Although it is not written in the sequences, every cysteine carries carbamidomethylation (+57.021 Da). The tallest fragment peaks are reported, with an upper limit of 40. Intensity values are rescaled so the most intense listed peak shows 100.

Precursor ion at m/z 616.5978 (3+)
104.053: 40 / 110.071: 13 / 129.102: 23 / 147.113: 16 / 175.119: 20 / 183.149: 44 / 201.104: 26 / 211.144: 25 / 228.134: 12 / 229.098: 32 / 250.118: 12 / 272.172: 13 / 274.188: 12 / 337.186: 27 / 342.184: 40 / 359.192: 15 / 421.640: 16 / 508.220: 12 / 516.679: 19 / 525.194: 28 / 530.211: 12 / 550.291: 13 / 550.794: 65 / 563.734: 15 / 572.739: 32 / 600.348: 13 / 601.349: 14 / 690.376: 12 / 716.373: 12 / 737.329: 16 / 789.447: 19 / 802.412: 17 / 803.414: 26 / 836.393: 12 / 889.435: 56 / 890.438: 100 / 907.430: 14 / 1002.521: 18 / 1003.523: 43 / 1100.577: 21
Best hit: CENHN(+0.98)ADVAVDFYHR, probability 40% / CEN(+0.98)HNADVAVDFYHR, probability 35%
Observed mass: 1846.772 Da
Explained peaks, assuming the first: immonium H = 110.07, y1 = 175.12, b7(2+) = 421.64, y5 = 737.33, y6 = 836.39, y7-H2O = 889.44, y7 = 907.43

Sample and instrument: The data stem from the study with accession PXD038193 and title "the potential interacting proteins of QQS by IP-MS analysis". Sample: Arabidopsis thaliana. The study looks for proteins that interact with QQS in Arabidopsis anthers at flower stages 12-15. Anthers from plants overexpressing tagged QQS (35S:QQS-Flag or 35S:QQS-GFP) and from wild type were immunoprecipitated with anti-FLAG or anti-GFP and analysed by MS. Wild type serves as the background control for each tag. Sample details: material: anthers; time: flower stage 12-15; genotype: QQS overexpression (35S:QQS-GFP); extract: anti-GFP immunoprecipitation. Protease used: trypsin. The instrument was LTQ, and the fragmentation method was HCD.